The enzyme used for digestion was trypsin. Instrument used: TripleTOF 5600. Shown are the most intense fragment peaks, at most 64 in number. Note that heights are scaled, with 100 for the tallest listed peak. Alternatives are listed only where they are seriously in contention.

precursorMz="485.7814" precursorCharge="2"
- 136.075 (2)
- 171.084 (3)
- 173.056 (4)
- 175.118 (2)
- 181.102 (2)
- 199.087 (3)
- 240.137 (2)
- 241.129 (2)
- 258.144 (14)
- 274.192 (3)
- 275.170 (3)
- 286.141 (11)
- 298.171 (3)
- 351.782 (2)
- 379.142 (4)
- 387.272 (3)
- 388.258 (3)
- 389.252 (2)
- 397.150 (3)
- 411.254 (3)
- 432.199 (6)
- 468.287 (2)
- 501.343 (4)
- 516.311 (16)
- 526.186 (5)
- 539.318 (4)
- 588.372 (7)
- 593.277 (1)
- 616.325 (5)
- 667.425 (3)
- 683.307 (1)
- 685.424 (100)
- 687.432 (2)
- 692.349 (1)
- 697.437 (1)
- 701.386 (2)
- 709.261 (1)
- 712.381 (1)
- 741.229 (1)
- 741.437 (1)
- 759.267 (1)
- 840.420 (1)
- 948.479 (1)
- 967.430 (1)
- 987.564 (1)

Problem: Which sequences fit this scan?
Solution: DGLPSLIQK
P(correct): 99%

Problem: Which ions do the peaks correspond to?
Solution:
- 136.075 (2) ?
- 171.084 (3) ?
- 173.056 (4) b2
- 175.118 (2) ?
- 181.102 (2) ?
- 199.087 (3) ?
- 240.137 (2) ?
- 241.129 (2) ?
- 258.144 (14) a3
- 274.192 (3) ?
- 275.170 (3) y2
- 286.141 (11) b3
- 298.171 (3) ?
- 351.782 (2) ?
- 379.142 (4) ?
- 387.272 (3) ?
- 388.258 (3) y3
- 389.252 (2) ?
- 397.150 (3) ?
- 411.254 (3) ?
- 432.199 (6) ?
- 468.287 (2) ?
- 501.343 (4) y4
- 516.311 (16) ?
- 526.186 (5) ?
- 539.318 (4) internal PSLIQ
- 588.372 (7) y5
- 593.277 (1) ?
- 616.325 (5) ?
- 667.425 (3) y6-H2O
- 683.307 (1) ?
- 685.424 (100) y6
- 687.432 (2) ?
- 692.349 (1) ?
- 697.437 (1) ?
- 701.386 (2) ?
- 709.261 (1) ?
- 712.381 (1) ?
- 741.229 (1) ?
- 741.437 (1) ?
- 759.267 (1) ?
- 840.420 (1) ?
- 948.479 (1) ?
- 967.430 (1) ?
- 987.564 (1) ?

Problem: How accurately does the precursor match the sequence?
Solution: The m/z calculates to 485.7820, so the error is -1.3 ppm.

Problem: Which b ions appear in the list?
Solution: b2 and b3.

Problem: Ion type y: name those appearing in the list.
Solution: y2, y3, y4, y5 and y6.